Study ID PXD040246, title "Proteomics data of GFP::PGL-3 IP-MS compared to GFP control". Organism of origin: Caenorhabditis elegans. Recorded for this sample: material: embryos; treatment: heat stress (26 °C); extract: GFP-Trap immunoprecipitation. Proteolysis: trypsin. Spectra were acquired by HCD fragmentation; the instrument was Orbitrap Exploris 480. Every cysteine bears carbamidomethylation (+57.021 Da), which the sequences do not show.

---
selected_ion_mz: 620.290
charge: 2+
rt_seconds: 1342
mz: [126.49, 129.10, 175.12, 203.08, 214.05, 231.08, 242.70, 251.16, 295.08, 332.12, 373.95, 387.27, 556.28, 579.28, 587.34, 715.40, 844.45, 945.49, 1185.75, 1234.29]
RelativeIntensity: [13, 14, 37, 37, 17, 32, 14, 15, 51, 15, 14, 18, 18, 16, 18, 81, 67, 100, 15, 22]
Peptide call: M[+15.9949]M[+15.9949]TEGAAEVLR
Confidence: firm
PTMs: oxidation on M1 and oxidation on M2; Molecular formula: C49H86N14O19S2; Calculated mass: 1238.5635 Da; Bonds covered: 6 of 10; Measured neutral mass: 1238.565 Da
Fragment assignments: y1 (175.12), b2-CH4SO (231.08), b2 (295.08), b3-CH4SO (332.12), y3 (387.27), y5 (587.34), y7 (715.40), y8 (844.45), y9 (945.49)